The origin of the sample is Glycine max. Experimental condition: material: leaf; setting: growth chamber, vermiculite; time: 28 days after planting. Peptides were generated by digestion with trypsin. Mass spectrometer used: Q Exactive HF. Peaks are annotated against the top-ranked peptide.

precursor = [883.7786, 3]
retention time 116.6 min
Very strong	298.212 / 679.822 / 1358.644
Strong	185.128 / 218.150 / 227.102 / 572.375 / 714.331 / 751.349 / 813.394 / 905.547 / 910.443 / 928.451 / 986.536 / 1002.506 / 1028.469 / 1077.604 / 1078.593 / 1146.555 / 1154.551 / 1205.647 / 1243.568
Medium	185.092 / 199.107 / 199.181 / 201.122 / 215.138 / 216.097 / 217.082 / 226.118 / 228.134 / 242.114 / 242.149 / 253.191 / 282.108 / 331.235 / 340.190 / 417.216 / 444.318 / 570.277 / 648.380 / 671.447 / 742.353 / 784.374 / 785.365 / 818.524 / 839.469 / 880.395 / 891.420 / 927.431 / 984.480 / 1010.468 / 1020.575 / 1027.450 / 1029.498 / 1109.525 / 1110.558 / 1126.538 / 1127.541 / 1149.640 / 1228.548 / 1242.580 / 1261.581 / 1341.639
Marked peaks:
218.150 y2
331.235 y3
444.318 y4
572.375 y6
671.447 y7
818.524 y8
905.547 y9
1020.575 y10
1077.604 y11
1205.647 y13
1110.558 y22 2+
714.331 b7
813.394 b8
927.431 b9
1028.469 b10
1127.541 b11
1242.580 b12
751.349 b15 2+
201.122 y2-NH3
910.443 y19-NH3 2+
226.118 b3-H2O
1010.468 b10-H2O
1109.525 b11-H2O
742.353 b15-H2O 2+
228.134 int. VGA
242.149 int. GAL
298.212 int. ALL
Peptide candidates: {"GSVDAFHVNTVDTTGAGDSFVGALLAK": 0.99}
Mods: none
Molecular formula: C116H181N31O40
Calculated mass: 2648.3082 Da
Mass error: +2.2 ppm
Bonds covered: 18 of 26
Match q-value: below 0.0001